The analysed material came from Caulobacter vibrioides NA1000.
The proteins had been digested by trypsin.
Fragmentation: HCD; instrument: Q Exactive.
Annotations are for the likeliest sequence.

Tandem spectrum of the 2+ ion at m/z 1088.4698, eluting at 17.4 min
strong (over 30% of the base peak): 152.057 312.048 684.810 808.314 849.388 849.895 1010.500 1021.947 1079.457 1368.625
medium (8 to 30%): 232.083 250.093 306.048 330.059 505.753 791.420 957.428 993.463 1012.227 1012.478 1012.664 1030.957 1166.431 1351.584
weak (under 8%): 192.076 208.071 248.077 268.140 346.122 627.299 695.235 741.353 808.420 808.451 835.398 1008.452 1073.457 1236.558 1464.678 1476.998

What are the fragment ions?
b12++ = 684.81; b9 = 1010.50; p-H2O++ = 1079.46; b15++ M+1 = 849.90; b18++ = 1021.95; b15++ = 849.39; y7 = 808.31; y10 = 1166.43; b17++ = 957.43; b12-NH3 = 1351.58; b9++ = 505.75; b7-NH3 = 791.42; internal-ESE = 346.12; y6 = 695.24; b2 = 268.14; b13++ = 741.35; b13-NH3 = 1464.68; b11++ = 627.30; b11-NH3 = 1236.56

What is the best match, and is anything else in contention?
(pyro)-QRAARLESDNEDLSESEED [99%]

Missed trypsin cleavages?
Missed sites: 2, after R2 and R5.

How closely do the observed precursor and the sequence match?
Referenced to the computed m/z of 1088.4673, the error is +2.3 ppm.

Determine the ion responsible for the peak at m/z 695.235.
m/z 695.235 is y6: the last 6 residues (SESEED), charge 1+.